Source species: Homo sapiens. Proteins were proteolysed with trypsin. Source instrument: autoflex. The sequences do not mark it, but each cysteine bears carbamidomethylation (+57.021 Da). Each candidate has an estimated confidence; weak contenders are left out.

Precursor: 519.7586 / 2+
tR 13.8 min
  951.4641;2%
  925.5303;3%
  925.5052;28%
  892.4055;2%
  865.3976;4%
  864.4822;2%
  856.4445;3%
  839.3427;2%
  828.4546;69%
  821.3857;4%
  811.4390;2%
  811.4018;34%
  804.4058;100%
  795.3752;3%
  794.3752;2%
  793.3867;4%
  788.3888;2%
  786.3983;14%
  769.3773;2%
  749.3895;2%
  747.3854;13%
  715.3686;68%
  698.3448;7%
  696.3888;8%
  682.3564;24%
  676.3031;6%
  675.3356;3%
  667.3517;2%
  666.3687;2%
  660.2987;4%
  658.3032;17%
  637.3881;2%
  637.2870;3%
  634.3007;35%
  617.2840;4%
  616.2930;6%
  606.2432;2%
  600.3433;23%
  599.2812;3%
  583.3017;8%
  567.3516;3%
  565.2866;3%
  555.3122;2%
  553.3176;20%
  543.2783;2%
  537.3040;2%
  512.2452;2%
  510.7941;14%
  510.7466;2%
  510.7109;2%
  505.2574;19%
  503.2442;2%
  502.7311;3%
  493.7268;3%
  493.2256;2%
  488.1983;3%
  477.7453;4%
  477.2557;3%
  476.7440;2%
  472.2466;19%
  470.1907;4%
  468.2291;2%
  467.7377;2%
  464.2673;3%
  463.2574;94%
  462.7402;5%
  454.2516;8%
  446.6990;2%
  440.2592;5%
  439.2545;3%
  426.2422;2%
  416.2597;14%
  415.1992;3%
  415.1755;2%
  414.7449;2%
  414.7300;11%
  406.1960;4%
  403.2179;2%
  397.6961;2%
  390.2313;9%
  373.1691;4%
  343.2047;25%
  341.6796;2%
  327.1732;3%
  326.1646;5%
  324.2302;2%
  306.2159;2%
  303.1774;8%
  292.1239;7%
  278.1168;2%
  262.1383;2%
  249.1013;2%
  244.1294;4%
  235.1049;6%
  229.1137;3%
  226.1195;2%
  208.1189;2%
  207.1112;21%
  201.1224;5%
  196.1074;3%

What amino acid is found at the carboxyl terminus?
Lysine, K.

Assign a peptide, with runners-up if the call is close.
SFGIEDKDK - secure

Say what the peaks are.
804.4058: y7; 634.3007: y5; 207.1112: a2; 505.2574: y4; 786.3983: y7-H2O; 747.3854: y6; 390.2313: y3; 292.1239: b3; 616.2930: y5-H2O; 235.1049: b2; 244.1294: y2-H2O; 617.2840: y5-NH3; 373.1691: EDK internal; 488.1983: EDKD internal; 951.4641: y8; 415.1755: GIED internal; 446.6990: b8^2; 892.4055: b8; 510.7466: prec-H2O^2; 262.1383: y2
Apparently also in the isolation window: DIEEHLQR (2+), giving 303.1774: y2; 416.2597: y3; 553.3176: y4; 682.3564: y5; 811.4018: y6; 865.3976: b7